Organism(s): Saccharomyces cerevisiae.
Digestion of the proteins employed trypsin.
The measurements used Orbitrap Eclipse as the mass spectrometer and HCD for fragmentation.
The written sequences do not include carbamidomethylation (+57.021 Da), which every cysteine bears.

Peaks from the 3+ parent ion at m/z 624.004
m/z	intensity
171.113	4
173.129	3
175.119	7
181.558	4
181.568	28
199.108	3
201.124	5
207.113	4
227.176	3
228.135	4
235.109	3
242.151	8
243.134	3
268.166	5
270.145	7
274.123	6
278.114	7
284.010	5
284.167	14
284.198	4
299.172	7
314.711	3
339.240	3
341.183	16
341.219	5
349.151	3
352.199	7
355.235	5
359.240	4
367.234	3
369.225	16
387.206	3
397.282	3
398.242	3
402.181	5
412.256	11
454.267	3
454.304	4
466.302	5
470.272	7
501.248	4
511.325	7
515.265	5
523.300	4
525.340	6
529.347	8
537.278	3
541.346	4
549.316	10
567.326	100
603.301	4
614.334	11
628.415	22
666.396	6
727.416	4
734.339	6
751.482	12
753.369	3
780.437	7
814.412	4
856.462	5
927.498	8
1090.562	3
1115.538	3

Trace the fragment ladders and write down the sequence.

Converting the precursor at m/z 624.004 (3+) to neutral mass gives 1868.990 Da.

y series, read from the C-terminus, starting from water plus a proton (19.018):
y1 175.119: +156.101 = R
y3 369.225: +194.106 = perhaps P + P
y4 470.272: +101.047 = T
y5 567.326: +97.054 = P
y6 666.396: +99.070 = V
y7 780.437: +114.041 = N
Between the last y ion and the whole peptide (MH+): 1089.56 = an unread stretch

b series | from N-terminus | start H+ (1.007):
b2 274.123: +273.116 = a gap that fits C(+57.02) + L/I, or S + W (order open)
b3 387.206: +113.083 = L/I
b4 515.265: +128.059 = Q
b5 614.334: +99.069 = V
b6 727.416: +113.082 = L/I
b7 856.462: +129.046 = E
b8 927.498: +71.036 = A
b9 1090.562: +163.064 = Y

From these steps alone: [gap 273.116]LQVLEAYNVPT[gap 194.106]R. Each L may be isoleucine.

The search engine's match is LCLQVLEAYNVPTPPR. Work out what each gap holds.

LC[Carbamidomethyl] accounts for the 273.116 gap (calc. 273.115).
PP accounts for the 194.106 gap (calc. 194.106).
Peptide mass: 1868.982 Da (calculated).

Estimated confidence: almost certain
Matched peaks: 567.326 -> y5; 369.225 -> y3; 284.167 -> y5++; 614.334 -> b5; 549.316 -> y5-H2O; 927.498 -> b8; 242.151 -> internal-LQ; 780.437 -> y7; 352.199 -> y3-NH3; 175.119 -> y1; 470.272 -> y4; 278.114 -> internal-YN; 274.123 -> b2; 666.396 -> y6; 341.219 -> internal-LQV; 856.462 -> b7; 515.265 -> b4; 402.181 -> internal-CLQ; 727.416 -> b6; 171.113 -> internal-PT-CO; 228.135 -> internal-QV; 454.304 -> internal-LQVL; 501.248 -> internal-CLQV; 207.113 -> internal-AY-CO; 1090.562 -> b9; 199.108 -> internal-PT; 387.206 -> b3; 243.134 -> internal-LE; 235.109 -> internal-AY; 349.151 -> internal-AYN